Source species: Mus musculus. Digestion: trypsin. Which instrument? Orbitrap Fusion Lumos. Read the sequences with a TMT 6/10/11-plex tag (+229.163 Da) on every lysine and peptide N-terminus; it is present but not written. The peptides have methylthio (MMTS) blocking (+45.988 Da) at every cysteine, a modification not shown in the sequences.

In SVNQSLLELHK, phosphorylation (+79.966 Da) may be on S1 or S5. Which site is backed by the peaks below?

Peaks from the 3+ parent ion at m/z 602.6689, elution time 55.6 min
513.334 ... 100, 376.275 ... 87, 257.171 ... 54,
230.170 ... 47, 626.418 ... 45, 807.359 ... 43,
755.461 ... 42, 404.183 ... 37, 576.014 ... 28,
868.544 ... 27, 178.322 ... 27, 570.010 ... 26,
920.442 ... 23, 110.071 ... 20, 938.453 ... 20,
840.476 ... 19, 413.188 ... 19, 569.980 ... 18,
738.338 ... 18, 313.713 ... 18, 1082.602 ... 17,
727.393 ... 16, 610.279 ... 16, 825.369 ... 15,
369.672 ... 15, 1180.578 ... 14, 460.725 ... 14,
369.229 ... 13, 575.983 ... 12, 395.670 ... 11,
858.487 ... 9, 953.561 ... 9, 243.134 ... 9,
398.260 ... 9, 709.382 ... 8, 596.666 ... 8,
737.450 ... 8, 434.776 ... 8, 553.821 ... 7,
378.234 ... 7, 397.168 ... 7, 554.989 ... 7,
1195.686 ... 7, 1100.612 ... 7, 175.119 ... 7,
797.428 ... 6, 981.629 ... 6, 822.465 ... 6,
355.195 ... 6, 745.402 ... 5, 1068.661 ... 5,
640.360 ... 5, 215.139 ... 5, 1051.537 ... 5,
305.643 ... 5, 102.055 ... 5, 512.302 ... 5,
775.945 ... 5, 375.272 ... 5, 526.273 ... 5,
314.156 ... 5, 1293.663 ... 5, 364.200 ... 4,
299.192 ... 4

Localized to S1: S(+79.97)VNQSLLELHK. b(1) at 397.168, b(3) at 610.279 and b(4) at 738.338 will fit S1 but will not fit S5.

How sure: firm
Assigned peaks: y(2) 513.334, y(1) 376.275, y(2)++ 257.171, cleaved tag 230.170, y(3) 626.418, b(5)-H2O 807.359, y(4) 755.461, y(5) 868.544, precursor-H3PO4+++ 570.010, b(6)-H2O 920.442, immonium H 110.071, b(6) 938.453, b(6)-H3PO4 840.476, b(4) 738.338, y(3)++ 313.713, b(8)-H3PO4 1082.602, b(5)-H3PO4 727.393, b(3) 610.279, b(5) 825.369, b(8) 1180.578, y(4)-H2O++ 369.229, b(7)-H3PO4 953.561, internal LE 243.134, b(2)-H3PO4 398.260, precursor-H2O+++ 596.666, y(4)-H2O 737.450, y(5)++ 434.776, y(4)++ 378.234, b(1) 397.168, b(9)-H3PO4 1195.686, y(6) 981.629, y(7) 1068.661, b(4)-H3PO4 640.360, internal LE-CO 215.139, b(7) 1051.537, immonium E 102.055, b(3)-H3PO4 512.302, b(9) 1293.663